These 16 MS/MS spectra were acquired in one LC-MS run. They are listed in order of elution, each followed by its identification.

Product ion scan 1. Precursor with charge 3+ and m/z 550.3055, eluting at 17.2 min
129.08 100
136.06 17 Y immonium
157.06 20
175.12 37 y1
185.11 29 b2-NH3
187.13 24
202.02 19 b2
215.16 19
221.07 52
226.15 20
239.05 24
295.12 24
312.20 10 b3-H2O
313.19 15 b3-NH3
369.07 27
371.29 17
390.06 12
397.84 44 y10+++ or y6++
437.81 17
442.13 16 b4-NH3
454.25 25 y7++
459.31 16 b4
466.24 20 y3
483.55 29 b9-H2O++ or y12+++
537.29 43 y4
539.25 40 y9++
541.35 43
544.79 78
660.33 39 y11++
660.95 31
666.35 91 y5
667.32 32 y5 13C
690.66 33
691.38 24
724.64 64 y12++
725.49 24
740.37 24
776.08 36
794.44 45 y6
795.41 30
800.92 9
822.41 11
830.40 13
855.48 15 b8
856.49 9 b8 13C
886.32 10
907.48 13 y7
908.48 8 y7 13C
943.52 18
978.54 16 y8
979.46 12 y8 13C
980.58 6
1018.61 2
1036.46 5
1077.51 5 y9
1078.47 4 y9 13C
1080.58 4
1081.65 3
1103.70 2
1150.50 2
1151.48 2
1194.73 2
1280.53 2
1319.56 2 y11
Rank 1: SNKEIVAIKEAYQR
Probability correct: 0.99

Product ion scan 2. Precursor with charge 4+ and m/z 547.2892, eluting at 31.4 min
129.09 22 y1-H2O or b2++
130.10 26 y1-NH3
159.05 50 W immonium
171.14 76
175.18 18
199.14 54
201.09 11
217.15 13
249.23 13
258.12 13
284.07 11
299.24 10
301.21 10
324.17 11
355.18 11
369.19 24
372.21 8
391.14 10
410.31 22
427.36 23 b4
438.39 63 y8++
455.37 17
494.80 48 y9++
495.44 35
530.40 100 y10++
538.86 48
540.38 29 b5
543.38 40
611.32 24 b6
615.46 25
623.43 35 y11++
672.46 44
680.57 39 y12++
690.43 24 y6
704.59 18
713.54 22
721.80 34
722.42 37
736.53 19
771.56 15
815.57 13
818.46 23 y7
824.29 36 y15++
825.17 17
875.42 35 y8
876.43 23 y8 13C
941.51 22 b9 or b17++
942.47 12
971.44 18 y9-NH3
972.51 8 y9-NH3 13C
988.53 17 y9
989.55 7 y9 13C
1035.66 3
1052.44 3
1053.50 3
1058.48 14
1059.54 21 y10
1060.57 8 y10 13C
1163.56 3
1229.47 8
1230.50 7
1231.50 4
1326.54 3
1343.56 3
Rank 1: KQGLLASENWALGQNDRTGK
Probability correct: 0.99

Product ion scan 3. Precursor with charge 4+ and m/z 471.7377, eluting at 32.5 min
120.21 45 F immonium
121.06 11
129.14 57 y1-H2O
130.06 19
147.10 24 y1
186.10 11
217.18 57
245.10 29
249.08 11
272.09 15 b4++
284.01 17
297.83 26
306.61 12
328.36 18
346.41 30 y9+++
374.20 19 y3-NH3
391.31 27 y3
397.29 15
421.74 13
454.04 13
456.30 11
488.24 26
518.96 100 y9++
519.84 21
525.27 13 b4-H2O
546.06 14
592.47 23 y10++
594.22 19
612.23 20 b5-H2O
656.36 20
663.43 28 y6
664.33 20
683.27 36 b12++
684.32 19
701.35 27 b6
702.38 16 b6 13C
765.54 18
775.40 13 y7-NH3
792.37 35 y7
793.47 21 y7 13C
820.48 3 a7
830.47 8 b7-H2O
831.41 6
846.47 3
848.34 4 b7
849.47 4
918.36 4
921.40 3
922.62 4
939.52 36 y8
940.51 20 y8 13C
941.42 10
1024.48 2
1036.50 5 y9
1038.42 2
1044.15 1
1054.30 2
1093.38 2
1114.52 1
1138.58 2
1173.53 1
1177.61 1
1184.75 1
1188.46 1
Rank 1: EERQSAFPFESGKPFK
Probability correct: 0.99

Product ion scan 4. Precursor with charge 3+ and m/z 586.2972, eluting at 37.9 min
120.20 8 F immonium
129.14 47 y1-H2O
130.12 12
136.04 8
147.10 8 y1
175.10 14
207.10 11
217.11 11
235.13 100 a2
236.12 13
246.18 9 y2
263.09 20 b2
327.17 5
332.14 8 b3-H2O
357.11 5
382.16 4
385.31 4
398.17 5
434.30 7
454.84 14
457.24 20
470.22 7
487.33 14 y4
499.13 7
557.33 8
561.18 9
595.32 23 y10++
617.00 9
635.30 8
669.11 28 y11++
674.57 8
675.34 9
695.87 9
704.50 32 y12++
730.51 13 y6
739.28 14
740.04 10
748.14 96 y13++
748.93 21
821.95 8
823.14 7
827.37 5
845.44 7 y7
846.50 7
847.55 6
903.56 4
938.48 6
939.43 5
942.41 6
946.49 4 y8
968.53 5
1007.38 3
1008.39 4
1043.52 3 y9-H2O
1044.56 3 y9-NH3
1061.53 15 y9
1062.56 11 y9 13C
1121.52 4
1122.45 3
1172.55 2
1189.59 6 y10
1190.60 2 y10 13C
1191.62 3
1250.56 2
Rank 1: DFSAFKDTDNELKVK
Probability correct: 0.99

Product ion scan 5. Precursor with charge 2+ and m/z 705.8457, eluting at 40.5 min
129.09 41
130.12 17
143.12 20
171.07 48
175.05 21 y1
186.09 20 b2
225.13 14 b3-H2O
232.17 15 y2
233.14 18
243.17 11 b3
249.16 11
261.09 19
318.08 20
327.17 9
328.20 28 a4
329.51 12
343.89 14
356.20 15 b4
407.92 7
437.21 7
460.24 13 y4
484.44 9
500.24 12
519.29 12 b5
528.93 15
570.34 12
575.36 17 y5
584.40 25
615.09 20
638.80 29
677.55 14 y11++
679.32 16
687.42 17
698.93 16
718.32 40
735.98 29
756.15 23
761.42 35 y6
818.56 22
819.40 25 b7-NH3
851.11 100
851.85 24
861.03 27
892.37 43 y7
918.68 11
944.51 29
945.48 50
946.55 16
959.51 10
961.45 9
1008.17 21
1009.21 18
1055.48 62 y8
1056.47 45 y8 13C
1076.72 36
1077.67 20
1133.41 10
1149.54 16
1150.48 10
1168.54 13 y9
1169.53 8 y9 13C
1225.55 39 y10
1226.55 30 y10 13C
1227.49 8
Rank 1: GKGIYMWDVEGR
Probability correct: 0.99

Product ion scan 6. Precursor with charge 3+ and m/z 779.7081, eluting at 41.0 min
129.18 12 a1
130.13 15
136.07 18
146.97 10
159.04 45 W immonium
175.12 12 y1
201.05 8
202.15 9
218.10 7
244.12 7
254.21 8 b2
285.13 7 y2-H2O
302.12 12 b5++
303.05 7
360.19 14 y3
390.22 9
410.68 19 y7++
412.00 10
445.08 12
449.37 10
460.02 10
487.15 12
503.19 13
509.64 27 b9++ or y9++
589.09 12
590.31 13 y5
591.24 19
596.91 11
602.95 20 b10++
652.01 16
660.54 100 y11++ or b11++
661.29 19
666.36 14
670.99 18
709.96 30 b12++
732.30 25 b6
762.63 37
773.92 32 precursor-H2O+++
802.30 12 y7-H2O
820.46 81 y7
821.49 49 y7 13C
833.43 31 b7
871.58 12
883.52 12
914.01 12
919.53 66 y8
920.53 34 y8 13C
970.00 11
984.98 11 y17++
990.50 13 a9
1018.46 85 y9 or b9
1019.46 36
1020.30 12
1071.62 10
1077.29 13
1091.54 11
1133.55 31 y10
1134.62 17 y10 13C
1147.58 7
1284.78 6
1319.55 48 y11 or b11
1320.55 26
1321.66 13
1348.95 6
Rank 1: RPDFSETGQWDVVTETEGKR
Probability correct: 0.99

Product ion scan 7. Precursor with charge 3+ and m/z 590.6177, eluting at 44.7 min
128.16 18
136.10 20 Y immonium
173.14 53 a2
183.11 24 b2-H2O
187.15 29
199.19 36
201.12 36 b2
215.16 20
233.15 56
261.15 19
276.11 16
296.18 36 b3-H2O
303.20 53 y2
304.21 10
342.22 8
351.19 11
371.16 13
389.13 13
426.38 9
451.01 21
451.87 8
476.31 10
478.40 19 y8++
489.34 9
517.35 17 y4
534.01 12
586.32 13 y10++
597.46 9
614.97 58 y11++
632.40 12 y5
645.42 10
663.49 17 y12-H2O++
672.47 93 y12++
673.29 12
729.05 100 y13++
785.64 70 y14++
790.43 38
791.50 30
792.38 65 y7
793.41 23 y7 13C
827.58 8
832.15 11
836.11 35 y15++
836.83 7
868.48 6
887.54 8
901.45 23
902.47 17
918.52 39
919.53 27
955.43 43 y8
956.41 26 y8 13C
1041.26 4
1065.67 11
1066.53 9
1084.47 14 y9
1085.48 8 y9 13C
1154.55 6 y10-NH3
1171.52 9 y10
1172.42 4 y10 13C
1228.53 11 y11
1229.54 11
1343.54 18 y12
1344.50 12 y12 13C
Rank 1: VTLLDGSEYGCDVDKR
Probability correct: 0.90

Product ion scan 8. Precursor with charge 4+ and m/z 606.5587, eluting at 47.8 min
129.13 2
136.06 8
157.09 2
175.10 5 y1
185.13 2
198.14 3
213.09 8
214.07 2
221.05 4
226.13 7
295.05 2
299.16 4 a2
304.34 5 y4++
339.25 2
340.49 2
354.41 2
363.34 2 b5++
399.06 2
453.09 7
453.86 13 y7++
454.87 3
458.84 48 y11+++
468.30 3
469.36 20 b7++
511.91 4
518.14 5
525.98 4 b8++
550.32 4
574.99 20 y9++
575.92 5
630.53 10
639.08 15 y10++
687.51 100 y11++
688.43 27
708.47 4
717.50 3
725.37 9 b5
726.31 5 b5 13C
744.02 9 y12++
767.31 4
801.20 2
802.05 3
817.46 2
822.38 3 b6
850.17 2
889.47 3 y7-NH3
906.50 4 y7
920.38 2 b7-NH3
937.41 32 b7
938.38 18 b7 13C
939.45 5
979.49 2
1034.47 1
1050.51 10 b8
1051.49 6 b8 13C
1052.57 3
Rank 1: YYRQNPDIPQLEPSDYLRR
Probability correct: 0.99

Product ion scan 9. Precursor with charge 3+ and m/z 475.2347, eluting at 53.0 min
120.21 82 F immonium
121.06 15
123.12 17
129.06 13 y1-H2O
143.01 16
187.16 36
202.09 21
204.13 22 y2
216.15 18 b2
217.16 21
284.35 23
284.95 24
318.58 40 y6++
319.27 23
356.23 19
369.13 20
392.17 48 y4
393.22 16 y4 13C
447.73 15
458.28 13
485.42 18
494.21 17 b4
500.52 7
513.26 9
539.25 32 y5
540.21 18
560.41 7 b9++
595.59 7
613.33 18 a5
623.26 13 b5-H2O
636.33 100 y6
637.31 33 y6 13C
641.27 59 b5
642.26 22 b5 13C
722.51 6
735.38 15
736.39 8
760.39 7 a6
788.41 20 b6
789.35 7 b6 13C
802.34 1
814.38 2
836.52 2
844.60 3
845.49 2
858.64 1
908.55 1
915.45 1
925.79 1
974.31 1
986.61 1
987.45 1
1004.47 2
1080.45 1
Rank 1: KSDYFFPFSTGK
Probability correct: 0.99

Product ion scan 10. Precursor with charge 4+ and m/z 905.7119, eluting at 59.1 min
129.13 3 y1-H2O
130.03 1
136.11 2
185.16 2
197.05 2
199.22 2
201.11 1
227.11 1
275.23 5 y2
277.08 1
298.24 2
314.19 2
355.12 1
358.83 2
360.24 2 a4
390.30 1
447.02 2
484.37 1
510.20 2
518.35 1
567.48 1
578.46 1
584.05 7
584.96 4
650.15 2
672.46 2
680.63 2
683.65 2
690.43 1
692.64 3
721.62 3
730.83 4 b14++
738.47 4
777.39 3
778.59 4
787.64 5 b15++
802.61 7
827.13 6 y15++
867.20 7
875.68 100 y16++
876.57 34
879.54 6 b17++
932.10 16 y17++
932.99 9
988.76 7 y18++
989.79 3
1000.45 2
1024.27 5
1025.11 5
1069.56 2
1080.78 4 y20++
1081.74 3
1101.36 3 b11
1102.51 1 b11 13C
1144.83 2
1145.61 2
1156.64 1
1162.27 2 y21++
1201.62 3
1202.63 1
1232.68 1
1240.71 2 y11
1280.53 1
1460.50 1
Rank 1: ATKSPEEGAETPVYLALLPPDAEGPHGQFVQDKK
Probability correct: 0.90

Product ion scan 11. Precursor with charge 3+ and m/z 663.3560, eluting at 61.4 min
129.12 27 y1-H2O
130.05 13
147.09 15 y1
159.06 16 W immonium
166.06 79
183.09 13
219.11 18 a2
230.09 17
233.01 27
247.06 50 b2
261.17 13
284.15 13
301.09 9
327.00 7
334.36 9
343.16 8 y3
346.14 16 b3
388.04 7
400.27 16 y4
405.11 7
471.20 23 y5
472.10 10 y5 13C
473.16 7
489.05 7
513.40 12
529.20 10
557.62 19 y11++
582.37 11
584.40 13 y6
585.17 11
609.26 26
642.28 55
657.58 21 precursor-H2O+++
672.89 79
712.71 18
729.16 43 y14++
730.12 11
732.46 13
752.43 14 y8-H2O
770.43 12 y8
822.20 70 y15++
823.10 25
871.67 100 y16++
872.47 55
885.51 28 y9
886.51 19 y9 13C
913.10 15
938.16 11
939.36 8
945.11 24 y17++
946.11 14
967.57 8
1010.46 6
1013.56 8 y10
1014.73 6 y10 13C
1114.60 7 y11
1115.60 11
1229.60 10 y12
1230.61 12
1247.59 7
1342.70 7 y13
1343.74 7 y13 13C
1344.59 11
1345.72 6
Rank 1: VM[+15.9949]VWNLDTKDSVIAGPVK
Probability correct: 0.99

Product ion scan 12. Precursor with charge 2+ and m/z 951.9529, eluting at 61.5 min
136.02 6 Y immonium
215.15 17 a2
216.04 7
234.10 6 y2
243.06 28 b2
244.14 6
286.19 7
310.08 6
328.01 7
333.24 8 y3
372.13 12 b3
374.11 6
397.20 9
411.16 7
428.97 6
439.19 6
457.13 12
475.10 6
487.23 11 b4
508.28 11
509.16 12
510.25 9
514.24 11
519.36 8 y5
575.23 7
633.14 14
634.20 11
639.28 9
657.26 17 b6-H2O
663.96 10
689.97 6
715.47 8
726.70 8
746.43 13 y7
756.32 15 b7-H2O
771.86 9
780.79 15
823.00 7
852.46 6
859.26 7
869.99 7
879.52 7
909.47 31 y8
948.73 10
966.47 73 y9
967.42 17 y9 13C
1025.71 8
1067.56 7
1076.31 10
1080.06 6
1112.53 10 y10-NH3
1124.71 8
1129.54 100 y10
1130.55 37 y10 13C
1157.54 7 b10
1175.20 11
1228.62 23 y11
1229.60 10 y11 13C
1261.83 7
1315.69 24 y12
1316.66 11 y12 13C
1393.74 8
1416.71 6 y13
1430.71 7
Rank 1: LEEDTSVYGYLNGEVSK
Probability correct: 0.99

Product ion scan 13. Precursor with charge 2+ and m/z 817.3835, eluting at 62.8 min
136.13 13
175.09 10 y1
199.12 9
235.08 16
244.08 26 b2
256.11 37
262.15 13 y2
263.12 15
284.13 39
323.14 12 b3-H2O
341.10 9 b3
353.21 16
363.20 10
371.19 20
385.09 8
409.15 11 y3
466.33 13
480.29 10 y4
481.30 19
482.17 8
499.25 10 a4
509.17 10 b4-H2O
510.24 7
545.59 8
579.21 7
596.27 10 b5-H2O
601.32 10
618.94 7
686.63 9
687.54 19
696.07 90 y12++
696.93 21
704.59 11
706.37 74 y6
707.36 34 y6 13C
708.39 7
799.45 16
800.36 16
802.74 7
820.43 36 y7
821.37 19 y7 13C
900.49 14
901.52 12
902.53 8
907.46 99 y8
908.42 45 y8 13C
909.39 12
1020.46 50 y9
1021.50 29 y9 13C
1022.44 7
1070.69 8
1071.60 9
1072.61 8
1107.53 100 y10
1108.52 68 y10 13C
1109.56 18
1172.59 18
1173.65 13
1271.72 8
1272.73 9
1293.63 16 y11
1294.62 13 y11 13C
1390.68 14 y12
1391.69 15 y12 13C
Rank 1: ENPWSLSNPEAFSR
Probability correct: 0.99

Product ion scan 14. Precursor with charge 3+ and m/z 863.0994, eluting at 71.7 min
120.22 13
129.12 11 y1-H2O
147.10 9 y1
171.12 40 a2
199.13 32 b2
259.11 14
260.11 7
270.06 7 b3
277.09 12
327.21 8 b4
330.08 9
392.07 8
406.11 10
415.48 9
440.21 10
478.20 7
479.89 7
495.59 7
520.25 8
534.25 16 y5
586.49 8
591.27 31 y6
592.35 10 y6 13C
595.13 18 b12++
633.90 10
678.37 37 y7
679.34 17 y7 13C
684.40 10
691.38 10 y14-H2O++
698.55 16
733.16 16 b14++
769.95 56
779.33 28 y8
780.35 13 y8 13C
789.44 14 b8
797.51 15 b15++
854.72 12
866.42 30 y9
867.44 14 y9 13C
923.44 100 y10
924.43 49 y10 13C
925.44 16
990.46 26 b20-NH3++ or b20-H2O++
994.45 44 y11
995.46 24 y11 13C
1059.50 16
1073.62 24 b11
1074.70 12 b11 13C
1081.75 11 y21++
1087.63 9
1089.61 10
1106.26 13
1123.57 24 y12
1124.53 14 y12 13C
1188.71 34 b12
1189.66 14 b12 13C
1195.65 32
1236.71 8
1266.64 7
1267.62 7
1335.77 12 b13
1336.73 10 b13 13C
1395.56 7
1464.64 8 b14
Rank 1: VVAGVLHLGNIDFEEAGSTSGGCNLK
Probability correct: 0.90

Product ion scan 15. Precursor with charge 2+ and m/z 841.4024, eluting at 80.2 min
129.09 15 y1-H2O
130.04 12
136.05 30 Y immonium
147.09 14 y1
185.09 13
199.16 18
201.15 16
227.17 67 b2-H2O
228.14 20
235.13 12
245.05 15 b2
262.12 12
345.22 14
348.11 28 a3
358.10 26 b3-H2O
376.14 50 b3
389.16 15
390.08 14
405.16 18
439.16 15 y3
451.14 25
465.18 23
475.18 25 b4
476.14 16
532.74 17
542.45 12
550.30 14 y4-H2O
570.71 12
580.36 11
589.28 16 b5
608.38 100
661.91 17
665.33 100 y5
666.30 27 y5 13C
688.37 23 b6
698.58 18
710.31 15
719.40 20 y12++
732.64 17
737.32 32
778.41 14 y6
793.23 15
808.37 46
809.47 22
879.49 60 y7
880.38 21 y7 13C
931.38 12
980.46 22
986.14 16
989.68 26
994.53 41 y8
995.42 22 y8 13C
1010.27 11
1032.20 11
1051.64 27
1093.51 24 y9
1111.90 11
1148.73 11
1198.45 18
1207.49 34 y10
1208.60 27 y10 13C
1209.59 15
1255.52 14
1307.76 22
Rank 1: [+42.0106]-TTMVNVDTLPEYEK
Probability correct: 0.99

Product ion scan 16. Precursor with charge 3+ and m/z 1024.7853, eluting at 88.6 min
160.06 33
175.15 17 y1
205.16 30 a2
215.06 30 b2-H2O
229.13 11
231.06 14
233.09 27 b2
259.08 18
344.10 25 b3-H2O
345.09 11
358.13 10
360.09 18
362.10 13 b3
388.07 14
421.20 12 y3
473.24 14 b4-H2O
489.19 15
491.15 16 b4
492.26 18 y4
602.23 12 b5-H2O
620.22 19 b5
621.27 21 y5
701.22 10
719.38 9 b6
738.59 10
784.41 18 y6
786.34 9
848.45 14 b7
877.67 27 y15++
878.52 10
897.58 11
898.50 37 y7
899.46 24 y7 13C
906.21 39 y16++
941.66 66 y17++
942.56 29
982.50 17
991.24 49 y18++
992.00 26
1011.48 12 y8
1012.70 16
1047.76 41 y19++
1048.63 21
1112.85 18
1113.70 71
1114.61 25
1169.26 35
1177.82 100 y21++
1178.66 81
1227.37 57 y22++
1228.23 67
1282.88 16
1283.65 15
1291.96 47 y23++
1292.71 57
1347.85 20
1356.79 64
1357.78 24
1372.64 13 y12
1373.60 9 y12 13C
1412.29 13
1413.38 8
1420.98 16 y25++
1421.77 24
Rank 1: MTEEEVEMLVAGHEDSNGCINYEAFVR
Probability correct: 0.90

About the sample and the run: Biological source: Mus musculus. Jejunum enterocyte lysates (Triton X-100/NP40); lactose-agarose pull-down with on-bead trypsin/LysC digestion, or Gal3-His Ni-NTA pull-down, SDS-PAGE band, in-gel digestion, StageTip desalting; nanoLC-MS/MS on Q Exactive HF-X or Orbitrap Fusion. Sample details: strain: C57BL/6; material: jejunum enterocytes. Digestion protease: trypsin. The spectra were recorded with HCD fragmentation. Expect fragment mass errors of up to 0.5 m/z.